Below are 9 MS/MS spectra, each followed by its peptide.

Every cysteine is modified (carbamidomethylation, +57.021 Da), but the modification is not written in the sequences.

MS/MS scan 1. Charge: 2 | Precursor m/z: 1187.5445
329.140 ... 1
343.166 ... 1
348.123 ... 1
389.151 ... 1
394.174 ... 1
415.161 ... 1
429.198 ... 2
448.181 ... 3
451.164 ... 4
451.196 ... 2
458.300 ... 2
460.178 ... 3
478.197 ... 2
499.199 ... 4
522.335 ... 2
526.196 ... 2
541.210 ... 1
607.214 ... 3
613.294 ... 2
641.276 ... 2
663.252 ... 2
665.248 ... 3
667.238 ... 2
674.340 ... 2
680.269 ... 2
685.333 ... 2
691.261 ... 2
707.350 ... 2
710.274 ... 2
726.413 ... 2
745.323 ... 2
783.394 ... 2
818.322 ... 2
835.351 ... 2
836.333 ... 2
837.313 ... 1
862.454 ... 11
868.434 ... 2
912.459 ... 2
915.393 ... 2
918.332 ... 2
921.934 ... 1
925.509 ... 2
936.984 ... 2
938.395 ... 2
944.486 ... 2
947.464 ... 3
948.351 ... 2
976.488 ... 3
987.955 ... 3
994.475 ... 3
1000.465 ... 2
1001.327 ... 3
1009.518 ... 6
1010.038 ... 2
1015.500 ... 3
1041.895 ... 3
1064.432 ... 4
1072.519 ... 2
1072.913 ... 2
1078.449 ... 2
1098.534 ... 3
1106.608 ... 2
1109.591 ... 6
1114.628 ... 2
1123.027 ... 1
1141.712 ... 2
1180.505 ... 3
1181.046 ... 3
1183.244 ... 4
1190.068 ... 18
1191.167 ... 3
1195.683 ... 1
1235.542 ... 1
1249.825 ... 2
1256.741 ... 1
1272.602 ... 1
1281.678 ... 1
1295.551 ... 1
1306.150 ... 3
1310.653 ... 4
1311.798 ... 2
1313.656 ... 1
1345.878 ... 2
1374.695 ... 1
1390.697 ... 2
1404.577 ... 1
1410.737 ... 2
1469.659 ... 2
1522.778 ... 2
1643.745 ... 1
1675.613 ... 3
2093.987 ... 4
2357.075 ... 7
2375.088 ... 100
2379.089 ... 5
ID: MQEAM[Oxidation]TQEVSDVFSDTTTPIK
Certainty: 90%
Calculated monoisotopic mass: 2373.0716 Da
Source protein: Vinculin (VCL, P18206)
Species: Homo sapiens
Annotated peaks: 389.151 = b3 | 458.300 = y4 | 460.178 = b4 | 607.214 = b5 | 818.322 = b7-H2O | 836.333 = b7 | 862.454 = y8 | 948.351 = b8-NH3 | 1009.518 = y9 | 1064.432 = b9 | 1310.653 = y12

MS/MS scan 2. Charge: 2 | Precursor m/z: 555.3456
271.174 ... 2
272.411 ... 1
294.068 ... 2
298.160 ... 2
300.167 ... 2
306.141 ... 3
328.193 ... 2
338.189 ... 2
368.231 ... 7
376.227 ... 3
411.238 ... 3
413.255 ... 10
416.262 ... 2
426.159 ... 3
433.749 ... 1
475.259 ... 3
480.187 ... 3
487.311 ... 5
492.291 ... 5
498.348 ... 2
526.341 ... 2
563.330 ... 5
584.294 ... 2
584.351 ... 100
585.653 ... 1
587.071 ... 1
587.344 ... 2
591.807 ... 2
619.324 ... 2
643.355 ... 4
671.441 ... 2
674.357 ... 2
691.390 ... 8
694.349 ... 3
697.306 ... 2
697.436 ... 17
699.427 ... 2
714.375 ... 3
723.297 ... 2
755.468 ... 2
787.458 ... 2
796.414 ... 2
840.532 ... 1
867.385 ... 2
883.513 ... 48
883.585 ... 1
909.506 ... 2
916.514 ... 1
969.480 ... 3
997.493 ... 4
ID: ILWIPAGALR
Certainty: 90%
Calculated monoisotopic mass: 1108.6757 Da
Source protein: ADAMTS-like protein 4 (ADAMTSL4, Q6UY14)
Species: Homo sapiens
Annotated peaks: 271.174 = y2-NH3 | 413.255 = b3 | 416.262 = y4 | 433.749 = y8-NH3++ | 498.348 = a4 | 526.341 = b4 | 584.351 = y6 | 697.436 = y7 | 883.513 = y8

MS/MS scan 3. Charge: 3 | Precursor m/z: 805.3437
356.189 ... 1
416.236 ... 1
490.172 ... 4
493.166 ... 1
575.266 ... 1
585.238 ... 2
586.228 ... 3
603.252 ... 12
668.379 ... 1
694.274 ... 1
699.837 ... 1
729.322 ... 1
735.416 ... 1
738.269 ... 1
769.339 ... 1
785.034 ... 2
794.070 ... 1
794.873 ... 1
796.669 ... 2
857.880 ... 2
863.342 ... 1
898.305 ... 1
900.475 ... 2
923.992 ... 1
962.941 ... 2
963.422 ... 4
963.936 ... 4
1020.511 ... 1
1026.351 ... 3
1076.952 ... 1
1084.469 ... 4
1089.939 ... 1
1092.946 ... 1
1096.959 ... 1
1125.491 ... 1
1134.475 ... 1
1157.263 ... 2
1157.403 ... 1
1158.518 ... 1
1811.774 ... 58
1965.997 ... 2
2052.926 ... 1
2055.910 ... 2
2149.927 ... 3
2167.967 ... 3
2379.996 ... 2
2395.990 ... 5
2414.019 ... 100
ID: CSNQLPQSITKMQCCCDAGR
Certainty: 90%
Calculated monoisotopic mass: 2413.0065 Da
Source protein: Fibrillin-1 (FBN1, P35555)
Species: Homo sapiens
Annotated peaks: 490.172 = b4 | 575.266 = a5 | 585.238 = b5-H2O | 586.228 = b5-NH3 | 603.252 = b5 | 738.269 = y6 | 898.305 = y7 | 962.941 = y16++ | 1026.351 = y8 | 1157.403 = y9 | 1811.774 = y15 | 2052.926 = y17 | 2149.927 = y18-NH3 | 2414.019 = precursor

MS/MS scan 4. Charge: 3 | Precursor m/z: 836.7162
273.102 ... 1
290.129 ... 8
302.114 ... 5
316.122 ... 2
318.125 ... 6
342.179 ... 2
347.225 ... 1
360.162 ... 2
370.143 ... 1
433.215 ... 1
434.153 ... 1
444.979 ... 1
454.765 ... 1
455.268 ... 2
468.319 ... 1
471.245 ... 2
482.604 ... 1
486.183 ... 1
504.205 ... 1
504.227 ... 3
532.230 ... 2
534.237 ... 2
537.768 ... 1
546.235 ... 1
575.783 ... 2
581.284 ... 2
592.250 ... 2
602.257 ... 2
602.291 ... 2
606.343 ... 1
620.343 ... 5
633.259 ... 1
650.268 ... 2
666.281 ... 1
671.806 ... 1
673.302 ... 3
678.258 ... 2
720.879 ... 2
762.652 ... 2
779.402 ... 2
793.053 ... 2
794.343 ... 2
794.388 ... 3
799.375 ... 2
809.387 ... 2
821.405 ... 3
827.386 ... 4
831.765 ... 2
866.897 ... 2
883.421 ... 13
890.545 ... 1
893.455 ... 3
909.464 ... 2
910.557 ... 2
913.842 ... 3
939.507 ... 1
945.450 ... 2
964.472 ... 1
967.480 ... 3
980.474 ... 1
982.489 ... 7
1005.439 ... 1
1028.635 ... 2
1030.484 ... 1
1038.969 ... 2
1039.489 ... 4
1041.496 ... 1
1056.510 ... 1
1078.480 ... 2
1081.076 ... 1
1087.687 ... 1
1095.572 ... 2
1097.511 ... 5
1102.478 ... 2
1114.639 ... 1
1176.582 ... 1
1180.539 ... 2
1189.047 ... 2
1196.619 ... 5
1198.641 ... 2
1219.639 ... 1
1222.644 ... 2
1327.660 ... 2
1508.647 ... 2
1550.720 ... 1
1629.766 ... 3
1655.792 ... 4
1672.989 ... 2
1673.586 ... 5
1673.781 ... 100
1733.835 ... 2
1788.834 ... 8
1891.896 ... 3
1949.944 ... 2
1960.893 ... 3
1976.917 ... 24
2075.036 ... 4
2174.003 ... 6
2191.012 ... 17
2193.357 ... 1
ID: MWDVSTGMCLMTLVGHDNWVR
Certainty: 99%
Calculated monoisotopic mass: 2507.1218 Da
Source protein: Platelet-activating factor acetylhydrolase IB subunit beta (PAFAH1B1, P43034)
Species: Homo sapiens
Annotated peaks: 290.129 = a2 | 318.125 = b2 | 504.227 = a4 | 532.230 = b4 | 720.879 = y12++ | 883.421 = y7 | 945.450 = y16++ | 964.472 = y8-H2O | 982.489 = y8 | 1095.572 = y9 | 1180.539 = y20-NH3++ | 1189.047 = y20++ | 1196.619 = y10 | 1327.660 = y11 | 1508.647 = b13-H2O | 1788.834 = y15 | 1976.917 = y17 | 2174.003 = y19-NH3 | 2191.012 = y19

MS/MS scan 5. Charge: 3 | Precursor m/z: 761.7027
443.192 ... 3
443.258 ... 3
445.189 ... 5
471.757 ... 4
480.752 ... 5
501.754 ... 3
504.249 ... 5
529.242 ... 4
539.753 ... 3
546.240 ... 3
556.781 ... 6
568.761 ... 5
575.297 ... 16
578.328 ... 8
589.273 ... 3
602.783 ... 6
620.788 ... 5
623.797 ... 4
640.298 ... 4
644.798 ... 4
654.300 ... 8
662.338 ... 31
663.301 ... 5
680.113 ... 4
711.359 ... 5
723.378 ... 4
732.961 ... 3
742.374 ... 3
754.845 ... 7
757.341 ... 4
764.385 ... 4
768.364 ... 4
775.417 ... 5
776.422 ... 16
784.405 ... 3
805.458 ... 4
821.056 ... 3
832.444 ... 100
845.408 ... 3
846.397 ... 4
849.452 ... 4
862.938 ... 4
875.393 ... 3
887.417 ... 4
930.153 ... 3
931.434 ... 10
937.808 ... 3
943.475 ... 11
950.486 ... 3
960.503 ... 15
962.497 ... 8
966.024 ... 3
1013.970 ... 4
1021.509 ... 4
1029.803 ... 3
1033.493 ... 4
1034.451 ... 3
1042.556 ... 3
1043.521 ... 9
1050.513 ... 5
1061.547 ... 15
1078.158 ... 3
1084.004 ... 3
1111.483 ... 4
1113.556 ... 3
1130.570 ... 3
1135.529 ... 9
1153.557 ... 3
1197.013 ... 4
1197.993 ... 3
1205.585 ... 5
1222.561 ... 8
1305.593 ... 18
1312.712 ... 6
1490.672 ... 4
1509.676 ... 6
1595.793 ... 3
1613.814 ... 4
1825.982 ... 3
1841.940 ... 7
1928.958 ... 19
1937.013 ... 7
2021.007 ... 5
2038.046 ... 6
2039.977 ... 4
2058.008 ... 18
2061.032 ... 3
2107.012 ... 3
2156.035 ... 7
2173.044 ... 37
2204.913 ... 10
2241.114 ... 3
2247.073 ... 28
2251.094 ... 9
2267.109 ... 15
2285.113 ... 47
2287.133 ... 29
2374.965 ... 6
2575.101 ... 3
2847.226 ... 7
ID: DMTLIHGYFGSTQGLSDELAK
Certainty: 99%
Calculated monoisotopic mass: 2282.0889 Da
Source protein: Exocyst complex component 3 (EXOC3, O60645)
Species: Homo sapiens
Annotated peaks: 443.192 = b4-H2O | 443.258 = y4-NH3 | 471.757 = y9-H2O++ | 480.752 = y9++ | 539.753 = b9++ | 575.297 = y5 | 602.783 = b11-H2O++ | 662.338 = y6 | 711.359 = b6 | 754.845 = b14++ | 768.364 = b7 | 775.417 = y7 | 832.444 = y8 | 846.397 = b16-NH3++ | 931.434 = b8 | 943.475 = y9-NH3 | 960.503 = y9 | 1033.493 = b19++ | 1043.521 = y10-H2O | 1061.547 = y10 | 1130.570 = y11-H2O | 1135.529 = b10 | 1205.585 = y12 | 1222.561 = b11 | 1305.593 = b12-H2O | 1490.672 = b14-H2O

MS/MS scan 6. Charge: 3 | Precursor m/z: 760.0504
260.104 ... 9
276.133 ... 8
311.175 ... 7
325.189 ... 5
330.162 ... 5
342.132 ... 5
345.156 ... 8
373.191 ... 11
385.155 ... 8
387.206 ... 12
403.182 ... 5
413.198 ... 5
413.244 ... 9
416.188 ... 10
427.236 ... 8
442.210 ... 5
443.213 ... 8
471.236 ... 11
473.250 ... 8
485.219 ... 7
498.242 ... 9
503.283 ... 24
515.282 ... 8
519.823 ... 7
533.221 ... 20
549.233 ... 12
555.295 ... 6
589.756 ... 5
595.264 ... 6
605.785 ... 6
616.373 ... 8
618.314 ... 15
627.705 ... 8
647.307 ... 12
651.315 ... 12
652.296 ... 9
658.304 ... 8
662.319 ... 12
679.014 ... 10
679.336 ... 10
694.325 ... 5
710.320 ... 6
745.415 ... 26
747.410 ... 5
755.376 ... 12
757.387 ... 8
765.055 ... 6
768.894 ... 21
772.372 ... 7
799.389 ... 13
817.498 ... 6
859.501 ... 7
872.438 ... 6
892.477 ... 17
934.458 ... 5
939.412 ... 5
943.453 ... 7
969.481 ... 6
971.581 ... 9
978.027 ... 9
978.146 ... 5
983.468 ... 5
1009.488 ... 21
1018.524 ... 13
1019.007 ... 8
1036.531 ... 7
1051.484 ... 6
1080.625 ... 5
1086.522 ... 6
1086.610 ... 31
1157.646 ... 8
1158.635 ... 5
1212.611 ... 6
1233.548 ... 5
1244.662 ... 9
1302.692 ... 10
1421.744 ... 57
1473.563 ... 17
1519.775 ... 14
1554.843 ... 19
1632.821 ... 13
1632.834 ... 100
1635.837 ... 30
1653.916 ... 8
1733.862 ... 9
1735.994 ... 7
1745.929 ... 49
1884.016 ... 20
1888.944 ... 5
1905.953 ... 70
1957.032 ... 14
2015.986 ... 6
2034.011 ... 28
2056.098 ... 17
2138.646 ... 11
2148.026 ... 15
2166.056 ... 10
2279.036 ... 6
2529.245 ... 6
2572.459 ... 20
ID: LMQCLPNPEDVKMALEVYK
Certainty: 90%
Calculated monoisotopic mass: 2277.1207 Da
Source protein: C4b-binding protein alpha chain (C4BPA, P04003)
Species: Homo sapiens
Annotated peaks: 325.189 = LPN internal | 342.132 = PED internal | 373.191 = b3 | 413.244 = ALEV internal | 427.236 = y7++ | 485.219 = CLPN internal | 533.221 = b4 | 652.296 = PNPEDV internal | 1080.625 = y9 | 1421.744 = y12 | 1632.834 = y14 | 1745.929 = y15 | 1888.944 = y16-NH3 | 1905.953 = y16 | 2015.986 = y17-H2O | 2034.011 = y17 | 2148.026 = y18-NH3

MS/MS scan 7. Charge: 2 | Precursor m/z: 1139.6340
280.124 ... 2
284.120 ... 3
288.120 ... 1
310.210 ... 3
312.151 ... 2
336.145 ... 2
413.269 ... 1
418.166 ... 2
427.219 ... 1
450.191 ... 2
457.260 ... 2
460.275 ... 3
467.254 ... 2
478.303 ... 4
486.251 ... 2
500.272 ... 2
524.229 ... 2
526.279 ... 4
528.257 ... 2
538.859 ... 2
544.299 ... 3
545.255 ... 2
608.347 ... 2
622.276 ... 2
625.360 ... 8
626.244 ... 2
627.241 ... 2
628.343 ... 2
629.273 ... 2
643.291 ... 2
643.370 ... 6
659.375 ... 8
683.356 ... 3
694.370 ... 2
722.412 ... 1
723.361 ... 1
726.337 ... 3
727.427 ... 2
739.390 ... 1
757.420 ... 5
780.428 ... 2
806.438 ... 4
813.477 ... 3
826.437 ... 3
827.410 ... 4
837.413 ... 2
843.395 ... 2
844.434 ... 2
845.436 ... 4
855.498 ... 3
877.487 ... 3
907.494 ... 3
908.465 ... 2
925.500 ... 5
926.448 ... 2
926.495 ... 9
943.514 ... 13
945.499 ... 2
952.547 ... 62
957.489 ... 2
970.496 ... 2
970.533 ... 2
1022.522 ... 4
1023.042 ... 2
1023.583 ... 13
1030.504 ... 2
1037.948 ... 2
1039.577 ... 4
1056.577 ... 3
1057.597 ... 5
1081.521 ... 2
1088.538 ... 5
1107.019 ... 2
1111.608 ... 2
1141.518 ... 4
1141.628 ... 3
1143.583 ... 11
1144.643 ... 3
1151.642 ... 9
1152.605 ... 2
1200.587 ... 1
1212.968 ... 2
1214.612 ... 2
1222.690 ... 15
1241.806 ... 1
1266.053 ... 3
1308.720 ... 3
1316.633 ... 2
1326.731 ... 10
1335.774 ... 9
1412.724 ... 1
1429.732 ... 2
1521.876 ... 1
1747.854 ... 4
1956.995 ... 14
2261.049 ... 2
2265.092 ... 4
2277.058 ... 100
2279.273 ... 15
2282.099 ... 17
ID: LLTESVNSVIAQAPPVAQEALK
Certainty: 99%
Calculated monoisotopic mass: 2277.2580 Da
Source protein: Dystrophin (DMD, P11532)
Species: Homo sapiens
Annotated peaks: 310.210 = b3-H2O | 457.260 = b4 | 460.275 = y4 | 526.279 = b5-H2O | 544.299 = b5 | 625.360 = b6-H2O | 643.370 = b6 | 659.375 = y6 | 739.390 = b7-H2O | 757.420 = b7 | 826.437 = b8-H2O | 827.410 = b8-NH3 | 844.434 = b8 | 855.498 = y8 | 925.500 = b9-H2O | 926.495 = b9-NH3 | 943.514 = b9 | 952.547 = y9 | 1023.583 = y10 | 1039.577 = b10-NH3 | 1056.577 = b10 | 1151.642 = y11 | 1222.690 = y12 | 1308.720 = b13-H2O | 1326.731 = b13 | 1335.774 = y13 | 1521.876 = y15

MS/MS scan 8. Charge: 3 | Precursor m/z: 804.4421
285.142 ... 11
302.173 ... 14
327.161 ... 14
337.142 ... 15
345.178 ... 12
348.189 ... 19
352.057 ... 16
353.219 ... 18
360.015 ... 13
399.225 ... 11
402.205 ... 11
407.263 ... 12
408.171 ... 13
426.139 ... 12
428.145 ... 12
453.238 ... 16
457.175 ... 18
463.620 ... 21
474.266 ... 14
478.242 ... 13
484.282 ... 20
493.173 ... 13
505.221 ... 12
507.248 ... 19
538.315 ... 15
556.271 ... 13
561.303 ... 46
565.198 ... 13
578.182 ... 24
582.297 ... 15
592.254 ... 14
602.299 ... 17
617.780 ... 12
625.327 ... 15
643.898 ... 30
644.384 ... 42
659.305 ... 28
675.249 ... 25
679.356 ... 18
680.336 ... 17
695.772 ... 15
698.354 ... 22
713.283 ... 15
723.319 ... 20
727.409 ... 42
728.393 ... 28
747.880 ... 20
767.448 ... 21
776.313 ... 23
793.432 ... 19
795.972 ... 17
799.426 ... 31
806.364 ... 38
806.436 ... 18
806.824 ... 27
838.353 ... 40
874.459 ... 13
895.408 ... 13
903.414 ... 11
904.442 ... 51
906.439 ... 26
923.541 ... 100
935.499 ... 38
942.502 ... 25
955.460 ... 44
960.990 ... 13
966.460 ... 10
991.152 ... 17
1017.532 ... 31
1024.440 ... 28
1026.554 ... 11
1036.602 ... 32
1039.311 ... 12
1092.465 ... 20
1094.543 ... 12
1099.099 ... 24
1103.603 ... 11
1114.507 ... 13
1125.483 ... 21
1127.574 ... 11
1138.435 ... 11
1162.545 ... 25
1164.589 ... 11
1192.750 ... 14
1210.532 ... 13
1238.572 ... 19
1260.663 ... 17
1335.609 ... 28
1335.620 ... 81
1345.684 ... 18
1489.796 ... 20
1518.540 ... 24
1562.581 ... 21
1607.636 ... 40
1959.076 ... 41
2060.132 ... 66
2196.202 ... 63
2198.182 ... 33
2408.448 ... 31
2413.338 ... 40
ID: TLHTTASNWLHLIPQTLSHLK
Certainty: 90%
Calculated monoisotopic mass: 2410.3121 Da
Source protein: Cytoplasmic dynein 1 heavy chain 1 (DYNC1H1, Q14204)
Species: Homo sapiens
Annotated peaks: 453.238 = b4 | 484.282 = y4 | 625.327 = b6 | 679.356 = b12-H2O++ | 793.432 = b14++ | 923.541 = y8 | 1036.602 = y9 | 1099.099 = y19++ | 1959.076 = y17 | 2060.132 = y18

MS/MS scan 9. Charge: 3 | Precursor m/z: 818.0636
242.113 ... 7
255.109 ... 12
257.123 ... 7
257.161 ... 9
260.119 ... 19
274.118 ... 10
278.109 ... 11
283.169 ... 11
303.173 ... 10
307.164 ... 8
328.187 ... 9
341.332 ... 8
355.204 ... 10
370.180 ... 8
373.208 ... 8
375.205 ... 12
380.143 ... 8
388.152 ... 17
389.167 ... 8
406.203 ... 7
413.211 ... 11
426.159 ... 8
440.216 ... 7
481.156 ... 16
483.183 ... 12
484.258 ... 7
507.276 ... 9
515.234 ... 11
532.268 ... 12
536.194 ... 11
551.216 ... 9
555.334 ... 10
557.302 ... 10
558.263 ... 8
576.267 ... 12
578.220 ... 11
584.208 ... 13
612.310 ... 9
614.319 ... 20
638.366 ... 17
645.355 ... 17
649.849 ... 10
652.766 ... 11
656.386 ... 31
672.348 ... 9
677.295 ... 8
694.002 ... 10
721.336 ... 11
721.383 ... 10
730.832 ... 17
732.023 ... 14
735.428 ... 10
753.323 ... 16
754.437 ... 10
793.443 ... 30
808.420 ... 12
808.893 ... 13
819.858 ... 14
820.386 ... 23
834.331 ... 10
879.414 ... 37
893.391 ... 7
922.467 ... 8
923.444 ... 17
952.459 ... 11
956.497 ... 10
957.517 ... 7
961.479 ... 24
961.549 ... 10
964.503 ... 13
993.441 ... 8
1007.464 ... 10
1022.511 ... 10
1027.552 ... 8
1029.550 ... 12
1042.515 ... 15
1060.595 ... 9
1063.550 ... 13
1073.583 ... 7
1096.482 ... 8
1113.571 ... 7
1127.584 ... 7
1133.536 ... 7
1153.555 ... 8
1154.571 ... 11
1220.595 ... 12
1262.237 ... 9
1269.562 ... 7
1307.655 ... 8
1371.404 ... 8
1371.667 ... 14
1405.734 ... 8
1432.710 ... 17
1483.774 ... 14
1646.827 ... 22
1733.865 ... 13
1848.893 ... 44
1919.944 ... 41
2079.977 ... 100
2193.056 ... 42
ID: TSALCADSYNASLAAYHPWVVR
Certainty: 99%
Calculated monoisotopic mass: 2451.1641 Da
Source protein: Ceramide-1-phosphate transfer protein (CPTP, Q5TA50)
Species: Homo sapiens
Annotated peaks: 242.113 = b3-H2O | 257.161 = y2-NH3 | 355.204 = b4-H2O | 373.208 = b4 | 515.234 = b5-H2O | 649.849 = y11++ | 656.386 = y5 | 793.443 = y6 | 956.497 = y7 | 1027.552 = y8 | 1483.774 = y13 | 1646.827 = y14 | 1733.865 = y15 | 1848.893 = y16 | 1919.944 = y17 | 2079.977 = y18 | 2193.056 = y19

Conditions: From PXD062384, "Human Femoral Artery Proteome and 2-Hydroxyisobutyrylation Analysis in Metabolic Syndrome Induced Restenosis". Material from Homo sapiens was analysed. The enzyme used for digestion was trypsin. The instrument used was timsTOF Pro. Multiply charged fragments may be listed at their singly charged m/z, since the data were charge-deconvoluted.